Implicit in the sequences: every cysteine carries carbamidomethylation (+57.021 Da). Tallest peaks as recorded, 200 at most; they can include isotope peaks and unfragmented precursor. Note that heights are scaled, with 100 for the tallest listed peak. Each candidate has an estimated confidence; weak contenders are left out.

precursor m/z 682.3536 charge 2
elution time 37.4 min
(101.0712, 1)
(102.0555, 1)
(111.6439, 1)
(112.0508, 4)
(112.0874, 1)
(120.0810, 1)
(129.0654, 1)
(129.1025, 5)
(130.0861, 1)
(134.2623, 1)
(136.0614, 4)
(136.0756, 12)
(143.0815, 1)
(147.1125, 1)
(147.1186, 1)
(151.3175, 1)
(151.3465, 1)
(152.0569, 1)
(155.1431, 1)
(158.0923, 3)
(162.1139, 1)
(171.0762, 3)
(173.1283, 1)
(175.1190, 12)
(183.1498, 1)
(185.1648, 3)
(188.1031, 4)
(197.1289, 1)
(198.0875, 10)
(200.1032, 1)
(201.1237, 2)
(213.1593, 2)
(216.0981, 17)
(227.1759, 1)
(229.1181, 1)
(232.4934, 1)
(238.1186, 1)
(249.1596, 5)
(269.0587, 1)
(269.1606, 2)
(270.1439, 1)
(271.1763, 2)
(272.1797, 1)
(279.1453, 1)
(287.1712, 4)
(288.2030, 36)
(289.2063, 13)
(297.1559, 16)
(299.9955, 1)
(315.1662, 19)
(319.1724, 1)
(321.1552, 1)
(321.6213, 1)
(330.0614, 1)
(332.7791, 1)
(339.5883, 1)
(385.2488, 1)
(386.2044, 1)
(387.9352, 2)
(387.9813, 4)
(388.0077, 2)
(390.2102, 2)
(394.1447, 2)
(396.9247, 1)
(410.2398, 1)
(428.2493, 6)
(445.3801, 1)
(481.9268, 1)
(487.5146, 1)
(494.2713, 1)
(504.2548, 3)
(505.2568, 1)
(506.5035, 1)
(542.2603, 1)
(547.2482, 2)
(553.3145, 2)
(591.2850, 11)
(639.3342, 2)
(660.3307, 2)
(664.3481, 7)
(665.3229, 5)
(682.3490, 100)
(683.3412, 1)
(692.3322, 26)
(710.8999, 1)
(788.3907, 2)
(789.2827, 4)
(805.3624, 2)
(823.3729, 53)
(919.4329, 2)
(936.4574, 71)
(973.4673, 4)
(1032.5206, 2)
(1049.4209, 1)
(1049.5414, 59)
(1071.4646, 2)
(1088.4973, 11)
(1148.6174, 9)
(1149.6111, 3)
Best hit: NTVIIMTSNAGSR
Match confidence: very high
Precursor mass error: +0.1 ppm | Share of listed intensity explained: 72%
Assigned peaks: 175.1190 (y1), 319.1724 (y3), 390.2102 (y4), 504.2548 (y5), 591.2850 (y6), 692.3322 (y7), 823.3729 (y8), 936.4574 (y9), 1049.5414 (y10), 1148.6174 (y11), 216.0981 (b2), 315.1662 (b3), 428.2493 (b4), 158.0923 (y1-NH3), 805.3624 (y8-H2O), 919.4329 (y9-NH3), 1032.5206 (y10-NH3), 198.0875 (b2-H2O), 297.1559 (b3-H2O), 410.2398 (b4-H2O), 188.1031 (a2), 287.1712 (a3), 682.3490 (parent++), 101.0712 (int. AG-CO), 129.0654 (int. AG), 173.1283 (int. TV-CO), 185.1648 (int. VI-CO), 201.1237 (int. TV), 213.1593 (int. VI), 227.1759 (int. II), 112.0874 (imm(R-NH3)), 505.2568 (y5 13C), 1149.6111 (y11 13C)

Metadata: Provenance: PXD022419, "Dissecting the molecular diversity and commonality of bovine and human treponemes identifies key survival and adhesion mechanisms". The proteins had been digested by trypsin. Note that the instrument was Q Exactive.